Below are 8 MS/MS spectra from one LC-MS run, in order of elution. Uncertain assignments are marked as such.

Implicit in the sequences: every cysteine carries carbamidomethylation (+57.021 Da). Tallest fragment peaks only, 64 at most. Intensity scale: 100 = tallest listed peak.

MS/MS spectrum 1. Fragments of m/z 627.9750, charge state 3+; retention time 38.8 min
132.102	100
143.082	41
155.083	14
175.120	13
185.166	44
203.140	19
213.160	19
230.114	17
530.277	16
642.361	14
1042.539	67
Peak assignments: y1 +L at 132.102, y2 +A at 203.140, b2 +AA at 143.082, b3 +S at 230.114
Leading candidate: AASPDPEKHFAAAASNGGAL [toss-up, 60%]
Neutral mass: 1880.903 Da

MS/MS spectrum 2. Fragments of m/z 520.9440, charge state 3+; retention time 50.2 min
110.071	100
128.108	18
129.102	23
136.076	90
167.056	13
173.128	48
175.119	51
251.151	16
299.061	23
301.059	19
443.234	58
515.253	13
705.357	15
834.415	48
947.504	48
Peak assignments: y1 +R at 175.119, y4 +GPN at 443.234, y6 +YV at 705.357, y7 +E at 834.415, y8 +I at 947.504, a2 at 173.128, internal LH at 251.151, immonium H at 110.071, immonium Y at 136.076
Leading candidate: VTYLHIEYVGPNR [very likely, 90%]
Matched intensity: 81% | Bond coverage: 5 of 12 | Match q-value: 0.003 | Protein match: Cation diffusion facilitator transporter (MLI01_21980, A0A4Y4BBP0) | Neutral mass: 1559.810 Da | Residues the ladder does not order: V1-H5, Y8-V9, G10-N12

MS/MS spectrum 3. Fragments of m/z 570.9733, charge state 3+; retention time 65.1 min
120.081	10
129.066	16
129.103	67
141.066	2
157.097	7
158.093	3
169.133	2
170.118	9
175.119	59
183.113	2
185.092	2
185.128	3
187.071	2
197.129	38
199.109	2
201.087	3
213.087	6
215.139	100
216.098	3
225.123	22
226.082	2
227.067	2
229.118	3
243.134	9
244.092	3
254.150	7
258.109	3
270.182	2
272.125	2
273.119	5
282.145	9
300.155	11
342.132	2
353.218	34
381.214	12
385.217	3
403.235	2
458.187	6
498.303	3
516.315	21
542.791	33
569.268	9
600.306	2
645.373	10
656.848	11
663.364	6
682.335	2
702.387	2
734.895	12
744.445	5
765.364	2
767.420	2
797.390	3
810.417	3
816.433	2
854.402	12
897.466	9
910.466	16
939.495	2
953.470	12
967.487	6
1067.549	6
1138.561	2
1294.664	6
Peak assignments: y1 +R at 175.119, y3 +ID at 403.235, y4 +L at 516.315, y6 +AD at 702.387, y9 2+ +PER at 542.791, y10 2+ +D at 600.306, y11 2+ +L at 656.848, y13 2+ +GV at 734.895, b2 +EI at 243.134, b3 +G at 300.155, y1-NH3 at 158.093, y2-NH3 at 273.119, y3-H2O at 385.217, y4-H2O at 498.303, y9-NH3 at 1067.549, y11-H2O at 1294.664, b2-H2O at 225.123, b3-H2O at 282.145, b4-H2O at 381.214, a2 at 215.139, internal GV-CO at 129.103, internal GV at 157.097, internal DP-CO at 185.092, internal AD at 187.071, internal DP at 213.087, internal LD at 229.118, internal IGV at 270.182, internal DPE at 342.132, internal PERAD at 569.268
Leading candidate: EIGVLDPERADLIDR [near certain, 99%]
Matched intensity: 64% | Bond coverage: 9 of 14 | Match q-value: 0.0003 | Neutral mass: 1709.898 Da | Residues the ladder does not order: E1-I2, P7-R9, A10-D11, I13-D14

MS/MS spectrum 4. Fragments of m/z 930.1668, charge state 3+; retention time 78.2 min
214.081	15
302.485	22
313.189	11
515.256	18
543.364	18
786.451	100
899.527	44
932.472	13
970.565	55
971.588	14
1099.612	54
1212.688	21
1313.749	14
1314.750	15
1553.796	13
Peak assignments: y5 at 543.364, y8 +GAD at 786.451, y9 +I at 899.527, y10 +A at 970.565, y11 +E at 1099.612, y12 +L at 1212.688, y13 +T at 1313.749, b10 at 932.472, b3-H2O at 214.081, internal AIGA at 313.189, y13 iso1 at 1314.750
Leading candidate: GSSVSKGESLKDTAQTLEAIGADAVVVR [very likely, 90%]
Matched intensity: 84% | Bond coverage: 8 of 27 | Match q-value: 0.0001 | Protein match: Aspartate carbamoyltransferase catalytic subunit (NMQ05_08820, A0ACD4BAG2) | Neutral mass: 2787.479 Da | Residues the ladder does not order: G1-L10, K11-Q15, G21-D23, A24-R28

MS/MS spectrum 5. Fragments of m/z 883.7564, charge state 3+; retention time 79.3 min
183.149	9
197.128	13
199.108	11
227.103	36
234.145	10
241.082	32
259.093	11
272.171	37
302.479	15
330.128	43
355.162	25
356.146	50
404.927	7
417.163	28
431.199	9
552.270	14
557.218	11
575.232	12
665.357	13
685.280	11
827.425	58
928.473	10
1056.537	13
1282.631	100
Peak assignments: y2 +PR at 272.171, y7 at 827.425, y8 +T at 928.473, y9 +Q at 1056.537, y11 +PE at 1282.631, b2 +[Acetyl]-TD at 259.093, b3 +A at 330.128, b4 +S at 417.163, b6 +GT at 575.232, b2-H2O at 241.082, b6-H2O at 557.218, b7-H2O at 685.280, internal PV at 197.128, internal TP at 199.108, internal PE at 227.103, internal QPE at 355.162, internal PEE at 356.146, internal PEEPV at 552.270, internal PEEPVI at 665.357
Leading candidate: [Acetyl]-TDASGTQPEEPVIPEQTPSLEEPR [very likely, 90%]
Matched intensity: 91% | Bond coverage: 9 of 23 | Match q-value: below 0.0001 | Neutral mass: 2648.247 Da | Residues the ladder does not order: T1-D2, G5-T6, Q7-I13, P14-E15, P18-E22, P23-R24

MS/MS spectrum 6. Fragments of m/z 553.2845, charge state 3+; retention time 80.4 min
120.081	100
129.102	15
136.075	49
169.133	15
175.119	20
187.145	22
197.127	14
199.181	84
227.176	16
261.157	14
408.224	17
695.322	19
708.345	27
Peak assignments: y3 +GGK at 261.157, y4 +F at 408.224, y6 +YH at 708.345, b2 +IL at 227.176, y1-H2O at 129.102, a2 at 199.181, immonium F at 120.081, immonium Y at 136.075
Leading candidate: ILFGGYDAIYHFGGK [very likely, 90%]
Matched intensity: 78% | Bond coverage: 4 of 14 | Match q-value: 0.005 | Neutral mass: 1656.832 Da | Residues the ladder does not order: F3-I9, Y10-H11, G13-K15

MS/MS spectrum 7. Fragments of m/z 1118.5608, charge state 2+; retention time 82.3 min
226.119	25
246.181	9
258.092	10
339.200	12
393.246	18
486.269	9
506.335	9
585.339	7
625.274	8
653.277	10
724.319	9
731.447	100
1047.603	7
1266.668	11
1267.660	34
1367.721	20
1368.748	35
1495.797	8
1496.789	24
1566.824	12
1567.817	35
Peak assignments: y2 +VK at 246.181, y3 +F at 393.246, y4 +L at 506.335, y6 +PQ at 731.447, y11 at 1266.668, y12 +T at 1367.721, y13 +Q at 1495.797, y14 +A at 1566.824, b7-NH3 at 653.277, b8-NH3 at 724.319, internal PQ at 226.119, internal PC at 258.092, internal PQL at 339.200, internal PQLF at 486.269, internal PQLFV at 585.339
Leading candidate: AGNGPCLAQTGYSEVPQLFVK [very likely, 90%]
Matched intensity: 65% | Bond coverage: 8 of 20 | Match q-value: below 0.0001 | Neutral mass: 2235.107 Da | Residues the ladder does not order: A1-L7, G11-V15, P16-Q17, V20-K21

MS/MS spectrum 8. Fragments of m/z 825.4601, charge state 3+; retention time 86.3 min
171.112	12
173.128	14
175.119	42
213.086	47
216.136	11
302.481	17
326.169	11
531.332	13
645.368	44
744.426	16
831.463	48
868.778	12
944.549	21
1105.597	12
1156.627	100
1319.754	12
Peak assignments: y1 +R at 175.119, y6 at 645.368, y7 +V at 744.426, y8 +S at 831.463, y9 +L at 944.549, y11 +PD at 1156.627, b2 +SK at 216.136, internal LG at 171.112, internal PD at 213.086, internal PDL at 326.169
Leading candidate: SKLGSLYANIGLTPDLSVSAQLAR [very likely, 90%]
Matched intensity: 82% | Bond coverage: 7 of 23 | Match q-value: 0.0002 | Neutral mass: 2473.358 Da | Residues the ladder does not order: S1-K2, L3-T13, P14-D15, S19-A23

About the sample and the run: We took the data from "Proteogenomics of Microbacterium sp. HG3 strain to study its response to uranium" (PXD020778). The sample was obtained from Microbacterium sp. Sample conditions: strain: HG3. Digest: trypsin. Which instrument? Q Exactive HF.